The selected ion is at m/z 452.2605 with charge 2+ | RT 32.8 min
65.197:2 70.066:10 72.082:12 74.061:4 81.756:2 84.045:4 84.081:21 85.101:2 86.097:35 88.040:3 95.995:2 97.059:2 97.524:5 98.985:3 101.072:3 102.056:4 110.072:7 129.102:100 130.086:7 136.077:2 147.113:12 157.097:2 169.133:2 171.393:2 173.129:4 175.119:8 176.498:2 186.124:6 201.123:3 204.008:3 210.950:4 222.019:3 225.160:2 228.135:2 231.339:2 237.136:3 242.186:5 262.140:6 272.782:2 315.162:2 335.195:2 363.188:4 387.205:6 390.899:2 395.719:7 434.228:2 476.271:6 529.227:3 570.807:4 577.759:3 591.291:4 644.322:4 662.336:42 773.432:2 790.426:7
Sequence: LKADLTDK (high, 99%)
PTMs: none | Calculated monoisotopic mass: 902.5073 Da | Precursor error: -0.9 ppm | Matched intensity: 68% | Cleavages seen: 6 of 7 | Measured neutral mass: 902.506 Da
Interpreted peaks: 74.061 is Imm-T, 84.081 is Imm-K-NH3, 86.097 is Imm-L/I, 88.040 is Imm-D, 129.102 is y1-H2O, 130.086 is y1-NH3, 147.113 is y1, 225.160 is b2-NH3, 242.186 is b2, 262.140 is y2, 363.188 is y3, 387.205 is y7-NH3++, 395.719 is y7++, 476.271 is y4, 644.322 is y6-H2O, 662.336 is y6, 790.426 is y7

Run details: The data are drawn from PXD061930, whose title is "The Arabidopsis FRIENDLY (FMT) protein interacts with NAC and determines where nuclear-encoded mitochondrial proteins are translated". Taxonomy: Arabidopsis thaliana. Experimental condition: material: seedlings; time: 8 days growth, 6 h biotin labelling; medium: liquid medium; extract: streptavidin-purified biotinylated proteins, on-bead trypsin digest. Peptides were generated by digestion with trypsin. Spectrometer: Q Exactive Plus.